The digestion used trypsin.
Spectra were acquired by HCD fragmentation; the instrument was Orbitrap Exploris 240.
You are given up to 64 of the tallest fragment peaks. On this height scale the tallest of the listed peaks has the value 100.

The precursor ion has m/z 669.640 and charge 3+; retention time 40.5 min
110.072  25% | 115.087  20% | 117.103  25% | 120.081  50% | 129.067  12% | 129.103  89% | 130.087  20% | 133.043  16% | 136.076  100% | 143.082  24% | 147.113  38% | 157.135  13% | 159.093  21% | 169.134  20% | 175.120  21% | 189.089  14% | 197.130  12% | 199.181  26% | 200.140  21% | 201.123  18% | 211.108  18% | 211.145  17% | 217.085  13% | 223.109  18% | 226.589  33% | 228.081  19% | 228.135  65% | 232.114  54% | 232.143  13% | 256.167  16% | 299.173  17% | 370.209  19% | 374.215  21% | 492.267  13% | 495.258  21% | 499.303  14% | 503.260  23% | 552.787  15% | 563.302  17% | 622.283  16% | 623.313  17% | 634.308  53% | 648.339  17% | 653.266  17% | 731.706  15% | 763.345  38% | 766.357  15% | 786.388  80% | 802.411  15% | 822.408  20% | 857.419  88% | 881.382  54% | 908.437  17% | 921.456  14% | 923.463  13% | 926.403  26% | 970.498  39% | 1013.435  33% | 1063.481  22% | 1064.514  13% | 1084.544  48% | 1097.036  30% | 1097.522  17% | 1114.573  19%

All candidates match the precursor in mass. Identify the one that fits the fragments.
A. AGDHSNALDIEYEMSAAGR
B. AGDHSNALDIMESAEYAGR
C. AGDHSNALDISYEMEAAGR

AGDHSNALDISYEMEAAGR, candidate C. How many b and y ions does each candidate match? 8 for A, 7 for B and 12 for C.

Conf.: 99%
Ion assignments: y1 (175.120), y2 (232.143), y4 (374.215), y5 (503.260), y6 (634.308), y7 (763.345), y8 (926.403), y9 (1013.435), b2 (129.067), b7 (653.266), b8 (766.357), b9 (881.382), b11-H2O (1063.481), int. NAL (299.173), imm(H) (110.072), imm(Y) (136.076)